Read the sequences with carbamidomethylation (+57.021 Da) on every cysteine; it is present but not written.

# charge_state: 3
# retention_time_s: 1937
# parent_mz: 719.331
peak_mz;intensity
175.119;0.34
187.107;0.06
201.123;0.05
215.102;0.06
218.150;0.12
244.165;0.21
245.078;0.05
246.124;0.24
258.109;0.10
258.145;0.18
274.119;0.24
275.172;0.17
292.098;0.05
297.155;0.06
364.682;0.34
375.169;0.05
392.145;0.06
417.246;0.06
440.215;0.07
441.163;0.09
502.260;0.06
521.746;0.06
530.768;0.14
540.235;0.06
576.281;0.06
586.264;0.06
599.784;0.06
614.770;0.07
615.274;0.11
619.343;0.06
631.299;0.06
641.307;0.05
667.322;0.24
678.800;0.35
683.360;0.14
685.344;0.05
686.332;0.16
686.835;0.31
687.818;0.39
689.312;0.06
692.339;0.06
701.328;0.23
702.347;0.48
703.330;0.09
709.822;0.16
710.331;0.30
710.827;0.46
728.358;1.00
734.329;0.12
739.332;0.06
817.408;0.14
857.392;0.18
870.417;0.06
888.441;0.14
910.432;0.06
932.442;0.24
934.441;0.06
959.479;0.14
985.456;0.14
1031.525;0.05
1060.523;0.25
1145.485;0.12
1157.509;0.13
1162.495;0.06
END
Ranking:
* VSQGSKDPAEGDGAQ(+0.98)PEETPR: almost certain, 99%
Mods: deamidation on Q15
Bond coverage: 11 of 20
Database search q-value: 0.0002
Protein match: Neutral alpha-glucosidase AB (GANAB, Q14697)
Protein positions: 186-206
Organism: Homo sapiens
Order not fixed by the main ion series: V1-S2, Q3-D7, P8-A9, G11-D12, E18-P20
Fragment matches: y1 = 175.119, b2 = 187.107, int AEG = 258.109, b3-H2O = 297.155, y6 2+ = 364.682, y4 = 502.260, b12 2+ = 586.264, b13 2+ = 614.770, y5 = 631.299, b7 = 702.347, y6 = 728.358, y7 = 857.392, b9 = 870.417, y8-H2O = 910.432, y9 = 985.456, y11 = 1157.509

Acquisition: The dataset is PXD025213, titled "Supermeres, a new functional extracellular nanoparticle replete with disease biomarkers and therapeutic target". Sampled organism(s): Homo sapiens. The proteins underwent trypsin digestion. The peptide ions were fragmented by HCD; the mass spectrometer was Q Exactive Plus.